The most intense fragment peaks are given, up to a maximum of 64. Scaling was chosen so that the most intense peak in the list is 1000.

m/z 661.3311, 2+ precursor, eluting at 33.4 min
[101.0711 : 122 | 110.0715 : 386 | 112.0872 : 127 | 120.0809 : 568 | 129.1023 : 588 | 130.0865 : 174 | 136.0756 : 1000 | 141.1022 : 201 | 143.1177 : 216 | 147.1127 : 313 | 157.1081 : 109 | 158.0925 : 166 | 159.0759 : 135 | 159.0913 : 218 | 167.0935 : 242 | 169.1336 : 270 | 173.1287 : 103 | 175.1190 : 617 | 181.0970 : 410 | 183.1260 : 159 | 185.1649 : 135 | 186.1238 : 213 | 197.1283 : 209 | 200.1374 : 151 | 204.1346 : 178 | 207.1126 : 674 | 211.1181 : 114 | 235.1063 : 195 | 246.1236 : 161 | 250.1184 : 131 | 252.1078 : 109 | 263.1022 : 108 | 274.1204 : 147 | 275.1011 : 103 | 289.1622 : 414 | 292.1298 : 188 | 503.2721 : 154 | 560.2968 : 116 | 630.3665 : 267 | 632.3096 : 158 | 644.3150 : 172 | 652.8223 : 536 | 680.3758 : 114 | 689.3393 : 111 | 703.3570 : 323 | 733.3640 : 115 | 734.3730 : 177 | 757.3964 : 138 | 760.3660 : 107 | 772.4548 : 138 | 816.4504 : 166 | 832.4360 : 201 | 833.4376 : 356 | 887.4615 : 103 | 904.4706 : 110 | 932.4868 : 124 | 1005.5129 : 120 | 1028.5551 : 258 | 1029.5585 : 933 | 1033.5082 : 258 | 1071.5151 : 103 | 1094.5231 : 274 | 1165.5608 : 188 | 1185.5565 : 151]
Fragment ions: 175.1190 y1+ +R, 289.1622 y2+ +N, 1094.5231 y8+, 1165.5608 y9+ +A, 644.3150 b5+, 757.3964 b6+ +L, 904.4706 b7+ +F, 1033.5082 b8+ +E, 157.1081 y1-H2O+, 158.0925 y1-NH3+, 211.1181 b2-NH3+, 1005.5129 a8+, 652.8223 prec-NH3++, 112.0872 immonium R-NH3, 120.0809 immonium F
Possible peptides:
- RAPFD[Carbamidomethyl]LFENR | uncertain
Observed mass: 1320.648 Da

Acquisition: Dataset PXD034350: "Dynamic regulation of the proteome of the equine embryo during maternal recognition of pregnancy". The sample was sourced from Equus caballus. Embryo samples concentrated on 10K Amicon filters, short SDS-PAGE, in-gel reduction, alkylation, LysC and trypsin digestion; nano-LC on a 50 cm C18 EasySpray column coupled to a Q Exactive HF-X, data-dependent acquisition, MaxQuant analysis. Conditions of this sample: material: embryo (conceptus). Protease for the digest: trypsin. Fragmentation technique: HCD.